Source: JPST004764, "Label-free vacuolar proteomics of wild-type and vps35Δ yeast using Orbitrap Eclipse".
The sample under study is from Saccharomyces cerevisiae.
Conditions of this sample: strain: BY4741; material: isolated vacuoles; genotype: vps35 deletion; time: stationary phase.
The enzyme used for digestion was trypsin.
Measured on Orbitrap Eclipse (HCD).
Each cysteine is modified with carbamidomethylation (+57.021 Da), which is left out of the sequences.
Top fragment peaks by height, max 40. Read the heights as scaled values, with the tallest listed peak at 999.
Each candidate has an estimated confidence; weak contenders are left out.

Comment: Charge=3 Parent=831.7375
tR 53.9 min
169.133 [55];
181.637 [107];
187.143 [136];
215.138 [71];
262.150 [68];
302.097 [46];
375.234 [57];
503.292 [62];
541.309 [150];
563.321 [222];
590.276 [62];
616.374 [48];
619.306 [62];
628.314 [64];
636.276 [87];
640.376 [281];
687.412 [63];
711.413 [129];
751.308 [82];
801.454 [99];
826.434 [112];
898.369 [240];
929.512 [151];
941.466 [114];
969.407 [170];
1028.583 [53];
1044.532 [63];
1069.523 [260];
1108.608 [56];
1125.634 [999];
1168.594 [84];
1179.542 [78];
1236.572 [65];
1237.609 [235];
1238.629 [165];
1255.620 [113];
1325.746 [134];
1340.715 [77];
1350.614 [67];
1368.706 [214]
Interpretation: TLTEGKWEVVNGPLAFDSMENR (very likely, 90%)
PTMs: none | Molecular formula: C109H169N29O36S | Theoretical neutral mass: 2492.2006 Da | Mass error: -4.0 ppm | Explained intensity: 21% | Backbone bonds with an ion: 9 of 21 | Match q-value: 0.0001 | From protein: Dipeptidyl aminopeptidase B (DAP2, P18962) | Organism: Saccharomyces cerevisiae | Observed mass: 2492.191 Da | Residues whose order the peaks leave open: T1-L2, T3-V9, P13-L14, S18-R22
Peak labels: [(636.276, "y5"), (751.308, "y6"), (898.369, "y7"), (969.407, "y8"), (1179.542, "y10"), (590.276, "y10(2+)"), (1236.572, "y11"), (1350.614, "y12"), (215.138, "b2"), (1044.532, "b9"), (187.143, "a2")]